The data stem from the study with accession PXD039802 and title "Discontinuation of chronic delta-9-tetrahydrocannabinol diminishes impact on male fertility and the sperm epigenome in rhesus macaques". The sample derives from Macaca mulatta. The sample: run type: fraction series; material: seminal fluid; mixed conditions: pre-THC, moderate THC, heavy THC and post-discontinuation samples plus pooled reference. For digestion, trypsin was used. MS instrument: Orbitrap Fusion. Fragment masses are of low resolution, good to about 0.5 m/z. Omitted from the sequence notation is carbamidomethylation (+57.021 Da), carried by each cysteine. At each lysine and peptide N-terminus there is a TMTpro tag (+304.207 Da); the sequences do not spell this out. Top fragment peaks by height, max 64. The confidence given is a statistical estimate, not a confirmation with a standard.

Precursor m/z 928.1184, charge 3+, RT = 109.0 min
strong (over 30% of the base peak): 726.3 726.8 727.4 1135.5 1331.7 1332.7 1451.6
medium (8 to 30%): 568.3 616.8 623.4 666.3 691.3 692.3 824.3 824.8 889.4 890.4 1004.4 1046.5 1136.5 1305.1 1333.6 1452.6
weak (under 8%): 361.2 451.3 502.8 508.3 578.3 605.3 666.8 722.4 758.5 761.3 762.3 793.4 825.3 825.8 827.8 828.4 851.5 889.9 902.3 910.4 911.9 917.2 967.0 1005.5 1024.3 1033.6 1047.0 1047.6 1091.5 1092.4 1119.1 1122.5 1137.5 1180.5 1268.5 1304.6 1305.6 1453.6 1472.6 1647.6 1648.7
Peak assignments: 361.2: y2, 691.3: y5, 1033.6: y8, 1180.5: y9, 1451.6: y12, 726.3: y12 2+, 1647.6: y14, 824.3: y14 2+, 889.9: y15 2+, 578.3: b3, 889.4: b6, 1004.4: b7, 1135.5: b8, 568.3: b8 2+, 616.8: b9 2+, 1331.7: b10, 666.3: b10 2+, 1046.5: b17 2+, 1304.6: b21 2+, 902.3: y7-NH3, 1122.5: y20-H2O 2+, 692.3: y5 M+1, 1005.5: b7 M+1, 1136.5: b8 M+1, 1332.7: b10 M+1, 1452.6: y12 M+1
Proposed peptide: ESGPTLDMPVPSSFNDISQDWR
Confidence in the match: strong
PTMs: only the fixed ones
Elemental formula: C115[13C]7H185N29[15N]2O41S
Cleavages seen: 11 of 21
From protein: Beta-glucuronidase (GUSB, H9YYQ3)
Residues: 70-91